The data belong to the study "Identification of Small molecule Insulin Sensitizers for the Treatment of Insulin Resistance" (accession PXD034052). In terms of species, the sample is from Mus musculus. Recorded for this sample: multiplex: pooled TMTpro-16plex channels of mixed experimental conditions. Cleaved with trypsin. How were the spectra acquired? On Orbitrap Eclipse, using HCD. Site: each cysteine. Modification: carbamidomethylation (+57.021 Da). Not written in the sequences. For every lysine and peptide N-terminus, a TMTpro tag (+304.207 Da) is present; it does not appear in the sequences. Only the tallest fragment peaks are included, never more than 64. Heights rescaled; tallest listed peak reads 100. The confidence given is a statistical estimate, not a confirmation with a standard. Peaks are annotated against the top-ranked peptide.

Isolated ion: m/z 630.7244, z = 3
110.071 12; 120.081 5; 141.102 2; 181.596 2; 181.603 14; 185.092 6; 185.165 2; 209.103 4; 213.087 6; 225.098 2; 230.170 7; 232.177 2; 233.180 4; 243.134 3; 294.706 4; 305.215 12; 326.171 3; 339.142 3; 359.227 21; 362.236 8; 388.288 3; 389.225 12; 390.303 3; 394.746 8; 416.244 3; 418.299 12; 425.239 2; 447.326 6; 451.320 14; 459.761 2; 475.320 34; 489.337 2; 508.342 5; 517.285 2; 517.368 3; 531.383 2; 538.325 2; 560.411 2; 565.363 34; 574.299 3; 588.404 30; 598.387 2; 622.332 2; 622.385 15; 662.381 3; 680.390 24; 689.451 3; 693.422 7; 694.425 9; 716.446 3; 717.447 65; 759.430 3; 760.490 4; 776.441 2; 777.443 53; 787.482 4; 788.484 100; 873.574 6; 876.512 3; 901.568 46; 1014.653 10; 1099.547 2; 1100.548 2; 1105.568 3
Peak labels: internal PD-CO = 185.09, internal PD = 213.09, internal IE = 243.13, intact tag = 305.22, b1 = 362.24, y5^2 = 389.23, internal LVPD = 425.24, a2 = 447.33, y1 = 451.32, b2 = 475.32, y2 = 508.34, a3 = 560.41, y3 = 565.36, b3 = 588.40, y4-H2O = 662.38, y4 = 680.39, a4 = 689.45, b4 = 717.45, y5-H2O = 759.43, a5 = 760.49, y5 = 777.44, b5 = 788.48, a6 = 873.57, y6 = 876.51, b6 = 901.57, b7 = 1014.65
Proposed sequence: GIIEALLVPDGGK
Confidence: 0.99
Alternatives: n/a
PTMs: only the fixed ones; Formula: C74[13C]14H150N16[15N]4O24; Calculated monoisotopic mass: 1889.1483 Da; Mass error: +1.6 ppm; Bond coverage: 12 of 12; Organism: Mus musculus; Cleavage: one end was not made by the enzyme; Order not fixed by the main ion series: none